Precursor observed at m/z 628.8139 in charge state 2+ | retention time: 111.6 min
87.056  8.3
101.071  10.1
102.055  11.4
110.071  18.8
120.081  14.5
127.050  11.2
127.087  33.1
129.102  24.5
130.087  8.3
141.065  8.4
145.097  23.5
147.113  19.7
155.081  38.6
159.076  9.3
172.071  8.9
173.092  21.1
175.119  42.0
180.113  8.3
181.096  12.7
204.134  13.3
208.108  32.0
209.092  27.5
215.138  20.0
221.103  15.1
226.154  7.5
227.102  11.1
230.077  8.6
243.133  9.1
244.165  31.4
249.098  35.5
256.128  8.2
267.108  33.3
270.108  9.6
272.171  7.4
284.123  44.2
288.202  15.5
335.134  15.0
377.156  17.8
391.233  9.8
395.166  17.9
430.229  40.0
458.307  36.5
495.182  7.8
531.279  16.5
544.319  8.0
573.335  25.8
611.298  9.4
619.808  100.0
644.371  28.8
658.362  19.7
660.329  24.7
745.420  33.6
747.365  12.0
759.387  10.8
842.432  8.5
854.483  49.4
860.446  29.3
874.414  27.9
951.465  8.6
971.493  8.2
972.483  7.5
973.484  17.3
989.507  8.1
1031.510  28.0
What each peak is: 619.808 prec-H2O²⁺ | 175.119 y1 | 458.307 y4 | 745.420 y7 | 208.108 b2-H2O | 860.446 y8 | 644.371 y6 | 1031.510 y10 | 209.092 b2-NH3 | 573.335 y5 | 288.202 y2 | 101.071 a1 | 842.432 y8-H2O | 87.056 immonium N | 495.182 b5-NH3
Assignment: QPGNDTADAVLR, very strong, 99%
Modified residues: none
Theoretical neutral mass: 1255.6157 Da
Mass error: -1.9 ppm
Intensity explained: 34%
Bonds covered: 8 of 11
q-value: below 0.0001
Source protein: Prefoldin subunit 3 (vbp1, Q503D5)
Species: Danio rerio
Probably mixed in: EHQISPGDFPK [z=2] - 147.113 y1 | 244.165 y2 | 267.108 b2 | 391.233 y3 | 395.166 b3 | 660.329 y6 | 747.365 y7

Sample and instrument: The sample is from Danio rerio. Sample details: material: whole brain homogenate. The proteins had been digested by trypsin. Acquisition was done on Q Exactive.